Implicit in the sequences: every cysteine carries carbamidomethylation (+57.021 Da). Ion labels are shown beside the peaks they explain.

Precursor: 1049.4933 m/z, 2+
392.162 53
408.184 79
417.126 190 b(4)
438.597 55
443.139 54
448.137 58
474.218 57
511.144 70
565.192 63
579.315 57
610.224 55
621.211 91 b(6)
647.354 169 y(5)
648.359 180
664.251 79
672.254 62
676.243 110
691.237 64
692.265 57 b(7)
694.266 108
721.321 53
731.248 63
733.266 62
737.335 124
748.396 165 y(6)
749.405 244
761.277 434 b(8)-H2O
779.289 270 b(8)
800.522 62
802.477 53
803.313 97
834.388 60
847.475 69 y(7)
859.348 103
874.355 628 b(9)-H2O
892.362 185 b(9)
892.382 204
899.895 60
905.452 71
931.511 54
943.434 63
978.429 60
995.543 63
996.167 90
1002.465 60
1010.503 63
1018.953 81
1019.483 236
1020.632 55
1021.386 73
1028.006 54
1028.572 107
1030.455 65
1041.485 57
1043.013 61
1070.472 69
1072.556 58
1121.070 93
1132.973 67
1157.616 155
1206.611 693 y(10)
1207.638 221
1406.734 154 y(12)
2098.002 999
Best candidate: DGEDFGASIPDFVTPEFVR [0.90]
PTMs: none; Precursor mass error: +1.4 ppm; Backbone bonds with an ion: 8 of 18; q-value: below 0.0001; From protein: Phosphomethylpyrimidine synthase (thiC, B8GX84); Location: 166-184; Order not fixed by the main ion series: D1-D4, F5-G6, P10-F12, P15-R19

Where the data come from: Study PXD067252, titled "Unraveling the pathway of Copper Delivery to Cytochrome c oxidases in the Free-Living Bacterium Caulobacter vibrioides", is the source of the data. Taxonomy: Caulobacter vibrioides NA1000. Sample conditions: strain: NA1000; material: whole cells. Peptides were produced with trypsin as the protease. Measured on timsTOF Pro.